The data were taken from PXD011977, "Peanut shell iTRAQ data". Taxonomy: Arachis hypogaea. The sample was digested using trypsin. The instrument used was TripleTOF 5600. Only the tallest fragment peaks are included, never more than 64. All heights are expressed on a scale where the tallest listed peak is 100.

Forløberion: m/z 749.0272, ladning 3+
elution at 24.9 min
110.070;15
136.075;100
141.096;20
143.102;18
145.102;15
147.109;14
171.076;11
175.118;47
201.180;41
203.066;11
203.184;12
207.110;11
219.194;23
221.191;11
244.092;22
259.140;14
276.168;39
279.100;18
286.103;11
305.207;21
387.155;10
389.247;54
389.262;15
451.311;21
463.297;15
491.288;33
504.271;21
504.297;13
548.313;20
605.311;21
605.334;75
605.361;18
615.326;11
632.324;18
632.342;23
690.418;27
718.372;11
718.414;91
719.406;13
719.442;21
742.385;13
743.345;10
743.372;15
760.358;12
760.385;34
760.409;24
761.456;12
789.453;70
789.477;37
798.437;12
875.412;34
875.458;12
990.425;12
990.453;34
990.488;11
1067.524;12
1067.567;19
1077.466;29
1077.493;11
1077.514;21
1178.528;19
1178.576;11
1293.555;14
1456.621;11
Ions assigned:
| m/z | ion |
|---|---|
| 175.12 | y1 +R |
| 276.17 | y2 +T |
| 389.25 | y3 +I |
| 504.27 | y4 +D |
| 632.34 | y5 +Q |
| 760.39 | y6 +Q |
| 875.41 | y7 +D |
| 990.45 | y8 +D |
| 1077.49 | y9 +S |
| 1178.53 | y10 +T |
| 1293.56 | y11 +D |
| 1456.62 | y12 +Y |
| 491.29 | b1 +(itraq8)-W |
| 548.31 | b2 +G |
| 605.33 | b3 +G |
| 718.41 | b4 +L |
| 789.45 | b5 +A |
| 1067.57 | b7 +YD |
| 259.14 | y2-NH3 |
| 742.39 | y6-H2O |
| 743.37 | y6-NH3 |
| 463.30 | a1 |
| 690.42 | a4 |
| 761.46 | a5 |
| 743.35 | precursor-NH3+++ |
| 203.07 | internal-SD |
| 244.09 | internal-DQ |
| 279.10 | internal-YD |
| 136.08 | imm. Y |
Likeliest peptide: (itraq8)-WGGLAYDTSDDQQDITR
Estimated confidence: 99%
Modified residues: an iTRAQ 8-plex tag on the N-terminus | Calculated monoisotopic mass: 2244.0602 Da | Mass error: -0.2 ppm | Share of listed intensity explained: 61% | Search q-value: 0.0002 | From protein: Ribulose bisphosphate carboxylase/oxygenase activase, chloroplastic (Ahy_B02g060813, A0A445AJL0) | Residues: 63-79 | Organism: Arachis hypogaea | Observed mass: 2244.060 Da | Residues the ladder does not order: none